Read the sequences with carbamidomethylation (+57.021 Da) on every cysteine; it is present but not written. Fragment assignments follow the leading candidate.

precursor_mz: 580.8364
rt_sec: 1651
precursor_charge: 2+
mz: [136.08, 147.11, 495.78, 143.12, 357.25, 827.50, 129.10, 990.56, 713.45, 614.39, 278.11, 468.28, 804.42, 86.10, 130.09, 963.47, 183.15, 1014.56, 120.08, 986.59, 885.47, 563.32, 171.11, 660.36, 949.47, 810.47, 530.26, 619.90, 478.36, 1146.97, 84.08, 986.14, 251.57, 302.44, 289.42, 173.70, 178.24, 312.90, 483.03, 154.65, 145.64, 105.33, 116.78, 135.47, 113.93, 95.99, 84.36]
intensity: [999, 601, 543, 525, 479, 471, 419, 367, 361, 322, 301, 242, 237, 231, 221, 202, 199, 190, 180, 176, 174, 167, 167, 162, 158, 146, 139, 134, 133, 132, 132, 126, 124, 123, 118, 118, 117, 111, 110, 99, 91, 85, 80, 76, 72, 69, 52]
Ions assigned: 147.11 y1 | 357.25 y3 | 614.39 y5 | 713.45 y6 | 827.50 y7 | 990.56 y8 | 495.78 y8²⁺ | 171.11 b2 | 804.42 b7 | 1014.56 b9 | 129.10 y1-H2O | 130.09 y1-NH3 | 468.28 y4-H2O | 810.47 y7-NH3 | 530.26 b5-NH3 | 143.12 a2 | 278.11 YN internal | 84.08 imm. K-NH3 | 86.10 imm. L/I | 136.08 imm. Y
Putative peptide: GLYNVKEPIK, very strong, 99%
Modifications: none; Formula: C54H89N13O15; Calculated monoisotopic mass: 1159.6601 Da; Bond coverage: 6 of 9; Measured neutral mass: 1159.658 Da; Residues the ladder does not order: G1-L2, K6-E7, P8-I9

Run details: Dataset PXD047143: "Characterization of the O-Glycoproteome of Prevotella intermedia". Sample species: Prevotella intermedia ATCC 25611 = DSM 20706. Sample conditions: strain: ATCC 25611. The digestion used trypsin. Measured on Orbitrap Fusion Lumos.